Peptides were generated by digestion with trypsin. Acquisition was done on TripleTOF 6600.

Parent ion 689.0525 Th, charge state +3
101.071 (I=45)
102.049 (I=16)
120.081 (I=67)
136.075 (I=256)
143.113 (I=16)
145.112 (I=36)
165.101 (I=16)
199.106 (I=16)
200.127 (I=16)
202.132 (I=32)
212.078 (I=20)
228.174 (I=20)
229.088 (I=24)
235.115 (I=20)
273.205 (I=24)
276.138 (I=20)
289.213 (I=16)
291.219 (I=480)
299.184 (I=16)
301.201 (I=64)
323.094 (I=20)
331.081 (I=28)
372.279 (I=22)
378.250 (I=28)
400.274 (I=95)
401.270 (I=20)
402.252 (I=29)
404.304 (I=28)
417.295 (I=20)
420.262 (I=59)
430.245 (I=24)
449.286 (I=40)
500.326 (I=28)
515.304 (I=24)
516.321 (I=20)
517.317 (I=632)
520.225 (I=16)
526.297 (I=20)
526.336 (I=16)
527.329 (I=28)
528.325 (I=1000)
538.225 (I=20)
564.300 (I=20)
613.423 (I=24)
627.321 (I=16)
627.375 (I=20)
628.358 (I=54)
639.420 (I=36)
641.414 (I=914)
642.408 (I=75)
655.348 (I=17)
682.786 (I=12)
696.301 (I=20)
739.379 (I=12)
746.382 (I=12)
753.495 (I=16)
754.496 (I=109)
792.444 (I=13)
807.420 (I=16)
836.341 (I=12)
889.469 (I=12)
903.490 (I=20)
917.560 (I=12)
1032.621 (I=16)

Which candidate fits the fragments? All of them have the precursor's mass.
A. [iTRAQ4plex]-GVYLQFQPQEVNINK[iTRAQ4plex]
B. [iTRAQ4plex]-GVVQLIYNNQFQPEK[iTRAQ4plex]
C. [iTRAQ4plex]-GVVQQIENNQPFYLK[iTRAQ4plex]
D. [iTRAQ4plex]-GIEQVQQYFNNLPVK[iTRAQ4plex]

[iTRAQ4plex]-GVVQLIYNNQFQPEK[iTRAQ4plex] (B).

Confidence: 99%
What each peak is: y1 at 291.22, y2 at 420.26, y3 at 517.32, y5 at 792.44, b1 at 202.13, b2 at 301.20, b3 at 400.27, b4 at 528.33, b5 at 641.41, b6 at 754.50, b7 at 917.56, y2-H2O at 402.25, y4-H2O at 627.38, y4-NH3 at 628.36, y6-NH3 at 903.49, a2 at 273.21, a3 at 372.28, a5 at 613.42, int QF at 276.14, imm Q at 101.07, imm F at 120.08, imm Y at 136.08, cleaved tag at 145.11